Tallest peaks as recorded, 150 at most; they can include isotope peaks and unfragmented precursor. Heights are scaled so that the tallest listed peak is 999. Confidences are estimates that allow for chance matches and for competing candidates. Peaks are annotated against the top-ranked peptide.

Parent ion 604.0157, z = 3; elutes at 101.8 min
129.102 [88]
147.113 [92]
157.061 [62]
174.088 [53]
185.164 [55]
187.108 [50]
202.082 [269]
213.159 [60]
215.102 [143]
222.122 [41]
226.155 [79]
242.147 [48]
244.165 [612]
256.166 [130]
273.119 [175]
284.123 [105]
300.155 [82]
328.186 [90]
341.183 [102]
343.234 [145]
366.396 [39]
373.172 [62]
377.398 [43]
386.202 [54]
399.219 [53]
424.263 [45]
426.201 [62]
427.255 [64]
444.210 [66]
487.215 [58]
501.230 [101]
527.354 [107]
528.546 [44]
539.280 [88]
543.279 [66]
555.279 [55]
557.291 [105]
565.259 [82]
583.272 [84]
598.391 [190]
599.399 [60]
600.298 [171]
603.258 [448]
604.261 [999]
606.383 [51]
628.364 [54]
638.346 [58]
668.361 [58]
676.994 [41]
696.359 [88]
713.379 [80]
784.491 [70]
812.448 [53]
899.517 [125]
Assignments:
y1: 147.11
y2: 244.17
y3: 343.23
y5: 527.35
y6: 598.39
y8: 784.49
y9: 899.52
b2: 202.08
b3: 273.12
b4: 386.20
b5: 501.23
b6: 600.30
b7: 713.38
b8: 812.45
y1-18: 129.10
y2-18: 226.16
b6-17: 583.27
b7-17: 696.36
a2: 174.09
internal VI-28: 185.16
internal SV: 187.11
internal VI: 213.16
internal DV: 215.10
internal VAA: 242.15
internal AAL: 256.17
internal AID: 300.16
internal IDV: 328.19
internal DSVA: 373.17
internal DVIV: 427.26
y6 M+1: 599.40
Leading candidate: SNAIDVIVVDSVAALVPK - 99%
Molecular formula: C81H140N20O26; Theoretical neutral mass: 1809.0248 Da; Matched intensity: 55%; Bonds covered: 14 of 17; Stretches of unproven order: S1-N2, S11-V12, A14-L15

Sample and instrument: Digestion of the proteins employed trypsin. For these measurements the instrument was Q Exactive and fragmentation was done by HCD.